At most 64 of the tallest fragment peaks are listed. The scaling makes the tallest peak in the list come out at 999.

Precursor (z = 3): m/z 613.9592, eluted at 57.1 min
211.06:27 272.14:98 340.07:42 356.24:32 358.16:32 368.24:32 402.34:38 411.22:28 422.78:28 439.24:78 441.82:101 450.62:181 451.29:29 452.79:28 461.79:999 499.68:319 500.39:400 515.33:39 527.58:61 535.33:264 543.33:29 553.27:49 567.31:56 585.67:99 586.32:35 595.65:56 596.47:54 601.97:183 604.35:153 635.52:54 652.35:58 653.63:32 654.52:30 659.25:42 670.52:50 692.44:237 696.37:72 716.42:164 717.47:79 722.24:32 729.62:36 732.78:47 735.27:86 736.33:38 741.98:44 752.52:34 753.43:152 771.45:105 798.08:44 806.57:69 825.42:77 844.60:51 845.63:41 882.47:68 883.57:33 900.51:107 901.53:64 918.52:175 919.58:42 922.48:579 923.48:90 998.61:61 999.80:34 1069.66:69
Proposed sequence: EVEVNVTFPEEYQEK
Chance of being right: 99%
Modified residues: none
Formula: C82H122N18O30
Intensity explained: 59%
Backbone bonds with an ion: 10 of 14
Source protein: Trigger factor (tig, A0A1M6FL79)
Location: 212-226
Observed mass: 1838.856 Da
Ion assignments: 567.31: y4; 696.37: y5; 825.42: y6; 922.48: y7; 461.79: y7²⁺; 1069.66: y8; 535.33: y8²⁺; 585.67: y9²⁺; 635.52: y10²⁺; 692.44: y11²⁺; 741.98: y12²⁺; 806.57: y13²⁺; 358.16: b3; 670.52: b6; 771.45: b7; 918.52: b8; 439.24: b4-H2O; 553.27: b5-H2O; 652.35: b6-H2O; 753.43: b7-H2O; 900.51: b8-H2O; 499.68: b9-H2O²⁺; 919.58: b8 isotope; 923.48: y7 isotope

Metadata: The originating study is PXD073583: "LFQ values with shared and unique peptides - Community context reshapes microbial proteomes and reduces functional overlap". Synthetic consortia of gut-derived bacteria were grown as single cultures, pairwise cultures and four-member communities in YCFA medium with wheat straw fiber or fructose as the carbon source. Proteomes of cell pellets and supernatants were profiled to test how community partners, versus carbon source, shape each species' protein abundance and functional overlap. Recorded for this sample: medium: YCFA medium. Digestion was done with trypsin. MS/MS fragmentation: CID. Fragment tolerance: 0.5 m/z.